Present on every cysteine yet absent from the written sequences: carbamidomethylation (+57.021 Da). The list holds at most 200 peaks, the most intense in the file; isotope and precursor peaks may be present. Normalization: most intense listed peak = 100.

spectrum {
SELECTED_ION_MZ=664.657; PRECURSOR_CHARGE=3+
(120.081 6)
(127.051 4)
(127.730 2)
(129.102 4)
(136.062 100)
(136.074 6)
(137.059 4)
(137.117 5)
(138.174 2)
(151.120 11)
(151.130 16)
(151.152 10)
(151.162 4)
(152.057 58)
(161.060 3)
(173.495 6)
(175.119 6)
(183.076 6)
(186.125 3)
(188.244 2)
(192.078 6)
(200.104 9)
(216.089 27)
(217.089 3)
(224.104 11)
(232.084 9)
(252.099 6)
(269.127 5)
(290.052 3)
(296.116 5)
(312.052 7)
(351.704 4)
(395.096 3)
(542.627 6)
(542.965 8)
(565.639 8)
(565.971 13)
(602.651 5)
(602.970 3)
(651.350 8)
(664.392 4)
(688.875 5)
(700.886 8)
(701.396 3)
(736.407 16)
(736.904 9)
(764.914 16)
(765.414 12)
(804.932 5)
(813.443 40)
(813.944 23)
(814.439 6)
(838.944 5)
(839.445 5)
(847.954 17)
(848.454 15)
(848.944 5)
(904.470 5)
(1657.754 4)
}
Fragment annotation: 175.12 y1, 351.70 y5^2+, 651.35 y10^2+, 700.89 y11^2+, 736.41 y12^2+, 764.91 y13^2+, 813.44 y14^2+, 542.63 y14^3+, 200.10 b2, 804.93 y14-17^2+, 847.95 y15-98^2+, 183.08 b2-17, 269.13 b3-98, 542.97 y14^3+ isotope, 701.40 y11^2+ isotope, 736.90 y12^2+ isotope, 765.41 y13^2+ isotope, 813.94 y14^2+ isotope, 814.44 y14^2+ 2nd isotope, 848.45 y15-98^2+ isotope, 848.94 y15-98^2+ 2nd isotope
Ranking:
1. AQS[Phospho]PGAVEEILDRENKR (99%)
Elemental formula: C79H135N26O32P; Monoisotopic mass: 1990.9473 Da; Bond coverage: 8 of 16; Neutral mass: 1990.949 Da; Order not fixed by the main ion series: A1-Q2, E8-D12, R13-K16

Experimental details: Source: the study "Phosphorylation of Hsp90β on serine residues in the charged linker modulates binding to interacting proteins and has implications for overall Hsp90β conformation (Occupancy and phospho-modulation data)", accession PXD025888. Organism of origin: Homo sapiens. Acquisition was done on Orbitrap Fusion.